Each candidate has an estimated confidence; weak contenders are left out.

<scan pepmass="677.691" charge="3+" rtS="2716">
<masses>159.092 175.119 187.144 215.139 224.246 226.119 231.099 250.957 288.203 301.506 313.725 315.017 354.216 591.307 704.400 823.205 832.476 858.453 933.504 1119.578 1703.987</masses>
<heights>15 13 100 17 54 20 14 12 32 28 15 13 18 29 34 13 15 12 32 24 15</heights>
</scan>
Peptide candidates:
  TLTENPQKWTQLSSEIR, probability 0.99
Modifications: none
Chemical formula: C88H143N25O30
Calculated monoisotopic mass: 2030.0433 Da
Intensity explained: 69%
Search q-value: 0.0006
Assigned peaks: 187.144: a2, 704.400: y6, 288.203: y2, 933.504: y8, 591.307: y5, 1119.578: y9, 226.119: internal PQ, 354.216: internal PQK, 215.139: b2, 159.092: immonium W, 231.099: internal TE, 175.119: y1, 858.453: y14(2+)

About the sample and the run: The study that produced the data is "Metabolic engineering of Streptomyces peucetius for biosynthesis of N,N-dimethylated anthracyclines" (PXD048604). The sample originates from Streptomyces peucetius subsp. caesius. Proteins were digested with trypsin. Instrument: Q Exactive HF (fragmentation by HCD).